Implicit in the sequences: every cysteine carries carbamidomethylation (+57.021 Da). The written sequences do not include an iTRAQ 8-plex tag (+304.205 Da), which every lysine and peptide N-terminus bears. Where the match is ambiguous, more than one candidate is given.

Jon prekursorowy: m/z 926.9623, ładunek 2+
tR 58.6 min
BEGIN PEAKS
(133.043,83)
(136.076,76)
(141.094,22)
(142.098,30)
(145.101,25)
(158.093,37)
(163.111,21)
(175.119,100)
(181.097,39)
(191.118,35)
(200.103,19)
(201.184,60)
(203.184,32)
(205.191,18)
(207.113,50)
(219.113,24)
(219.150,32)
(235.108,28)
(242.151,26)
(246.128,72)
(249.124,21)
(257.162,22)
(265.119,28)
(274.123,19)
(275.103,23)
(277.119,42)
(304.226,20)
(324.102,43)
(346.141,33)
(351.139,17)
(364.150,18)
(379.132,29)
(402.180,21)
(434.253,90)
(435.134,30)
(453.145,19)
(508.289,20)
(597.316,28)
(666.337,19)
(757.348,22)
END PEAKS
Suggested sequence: EYCIQAFESFVR (fairly high, 90%)
Modifications: only the fixed ones; Calculated monoisotopic mass: 1851.9132 Da; Precursor error: -1.7 ppm; Matched intensity: 39%
Ions assigned: {"y1": 175.119, "b1": 434.253, "Imm-C(cam)": 133.043, "Imm-Y": 136.076, "y1-NH3": 158.093, "internal-FES-H2O": 346.141, "b2": 597.316, "y2-NH3": 257.162, "b3": 757.348, "internal-CIQ": 402.180, "y4": 508.289, "internal-FES": 364.150}

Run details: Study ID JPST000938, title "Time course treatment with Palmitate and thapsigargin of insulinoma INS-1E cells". The specimen is from Rattus rattus. Sample details: material: INS-1E insulinoma cells; strain: INS-1E. Proteins were proteolysed with trypsin. Setup: LTQ Orbitrap Velos, HCD.